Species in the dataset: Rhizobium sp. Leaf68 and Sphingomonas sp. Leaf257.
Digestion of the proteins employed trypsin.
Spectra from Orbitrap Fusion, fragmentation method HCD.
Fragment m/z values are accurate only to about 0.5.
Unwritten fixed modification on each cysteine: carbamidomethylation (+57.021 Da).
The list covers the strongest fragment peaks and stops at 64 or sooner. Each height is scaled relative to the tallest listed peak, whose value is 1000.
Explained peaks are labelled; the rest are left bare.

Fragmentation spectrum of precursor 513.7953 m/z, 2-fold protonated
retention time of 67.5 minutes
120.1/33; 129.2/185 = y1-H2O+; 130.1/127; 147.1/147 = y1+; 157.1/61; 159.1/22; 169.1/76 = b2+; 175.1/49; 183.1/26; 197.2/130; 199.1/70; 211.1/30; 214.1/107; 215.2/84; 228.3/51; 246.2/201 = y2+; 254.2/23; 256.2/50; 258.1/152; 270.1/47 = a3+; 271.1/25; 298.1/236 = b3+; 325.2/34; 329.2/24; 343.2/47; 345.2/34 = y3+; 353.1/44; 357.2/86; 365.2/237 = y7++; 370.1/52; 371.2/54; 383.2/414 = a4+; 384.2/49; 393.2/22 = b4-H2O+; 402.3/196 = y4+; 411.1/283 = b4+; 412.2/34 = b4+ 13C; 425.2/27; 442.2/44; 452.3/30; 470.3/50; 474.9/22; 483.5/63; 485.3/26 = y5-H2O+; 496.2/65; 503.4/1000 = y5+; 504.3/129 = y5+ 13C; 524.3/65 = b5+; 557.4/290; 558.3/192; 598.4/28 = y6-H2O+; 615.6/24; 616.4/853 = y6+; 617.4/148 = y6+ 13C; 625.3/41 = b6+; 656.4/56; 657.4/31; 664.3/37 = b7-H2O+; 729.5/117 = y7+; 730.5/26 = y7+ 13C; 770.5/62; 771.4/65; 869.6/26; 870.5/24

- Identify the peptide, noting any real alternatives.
  1) [-17.0265]-QGEIITGVVK, 0.99

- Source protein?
  Transcription termination/antitermination protein NusA (nusA, A0A7Y7URZ5, Sphingomonas sanguinis), residues 141 to 150.

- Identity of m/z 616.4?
  m/z 616.4 is assigned as y6+, that is, the last 6 residues (ITGVVK), charge 1+.